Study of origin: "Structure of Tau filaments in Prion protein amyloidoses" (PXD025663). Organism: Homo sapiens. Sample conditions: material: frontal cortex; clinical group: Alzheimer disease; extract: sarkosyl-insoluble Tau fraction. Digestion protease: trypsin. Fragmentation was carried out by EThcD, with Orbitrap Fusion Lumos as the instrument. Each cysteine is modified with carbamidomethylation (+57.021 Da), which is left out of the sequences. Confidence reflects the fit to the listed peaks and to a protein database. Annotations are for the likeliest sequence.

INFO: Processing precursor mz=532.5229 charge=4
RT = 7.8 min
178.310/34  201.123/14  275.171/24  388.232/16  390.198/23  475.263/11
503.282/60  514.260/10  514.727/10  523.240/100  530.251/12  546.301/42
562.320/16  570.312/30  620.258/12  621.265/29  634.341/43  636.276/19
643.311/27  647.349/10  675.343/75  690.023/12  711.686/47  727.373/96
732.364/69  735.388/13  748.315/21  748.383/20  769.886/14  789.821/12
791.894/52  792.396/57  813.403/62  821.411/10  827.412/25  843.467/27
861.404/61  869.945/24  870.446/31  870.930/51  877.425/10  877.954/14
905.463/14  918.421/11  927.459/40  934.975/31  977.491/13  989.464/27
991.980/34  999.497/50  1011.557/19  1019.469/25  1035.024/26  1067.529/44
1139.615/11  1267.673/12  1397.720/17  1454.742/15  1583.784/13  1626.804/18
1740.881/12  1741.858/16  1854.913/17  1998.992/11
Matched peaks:
| m/z | ion |
|---|---|
| 727.37 | c13²⁺ |
| 675.34 | z6 |
| 732.36 | z7 |
| 813.40 | z15²⁺ |
| 861.40 | z8 |
| 503.28 | c4 |
| 792.40 | c14²⁺ iso1 |
| 791.89 | c14²⁺ |
| 870.93 | c16²⁺ |
| 999.50 | c18²⁺ |
| 634.34 | c11²⁺ |
| 546.30 | z5 |
| 927.46 | z17²⁺ |
| 991.98 | z18²⁺ |
| 934.98 | c17²⁺ |
| 870.45 | z16²⁺ iso1 |
| 570.31 | c10²⁺ |
| 843.47 | c7 |
| 643.31 | z12²⁺ |
| 989.46 | z9 |
| 827.41 | c15²⁺ |
| 869.95 | z16²⁺ |
| 275.17 | c2 |
| 390.20 | c3 |
| 748.38 | y7 |
| 1011.56 | c9 |
| 1626.80 | z15+H |
| 1854.91 | z17+H |
| 562.32 | y5 |
| 388.23 | z3 |
| 877.95 | y16²⁺ |
| 1267.67 | c11 |
| 475.26 | z4 |
| 1139.62 | c10 |
| 877.43 | y8 |
| 514.26 | internal EDLR |
| 821.41 | y15²⁺ |
Leading candidate: KEDLRPSAPQQEGEASKEK
Certainty: confident, 99%
PTMs: none | Explained intensity: 68% | Backbone bonds with an ion: 15 of 18 | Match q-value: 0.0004 | Precursor neutral mass: 2126.062 Da | Stretches of unproven order: R5-S7, A8-P9